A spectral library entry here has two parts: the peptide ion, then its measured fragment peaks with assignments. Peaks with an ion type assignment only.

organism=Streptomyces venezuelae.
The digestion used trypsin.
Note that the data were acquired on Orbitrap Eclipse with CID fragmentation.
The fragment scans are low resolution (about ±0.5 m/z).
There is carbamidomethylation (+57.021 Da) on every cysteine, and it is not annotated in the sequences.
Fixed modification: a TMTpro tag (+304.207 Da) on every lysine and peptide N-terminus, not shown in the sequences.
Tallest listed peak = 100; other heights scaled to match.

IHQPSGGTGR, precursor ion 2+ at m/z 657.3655
[390.38, 20] [a1 or y4]; [418.36, 64] [b1]; [447.39, 4] [y5]; [527.49, 5] [a2]; [555.44, 30] [b2]; [613.34, 2] [y7-H2O]; [614.35, 3] [y7-NH3]; [631.41, 71] [y7];
[632.26, 4] [y7 isotope]; [648.62, 70] [parent-H2O++]; [683.53, 48] [b3]; [741.47, 2] [y8-H2O]; [742.48, 5] [y8-NH3]; [759.44, 25] [y8]; [867.59, 4] [b5]; [896.55, 100] [y9];
[897.55, 5] [y9 isotope]; [981.60, 2] [b7]; [1082.65, 2] [b8]; [1139.79, 5] [b9]
Confidence: 99%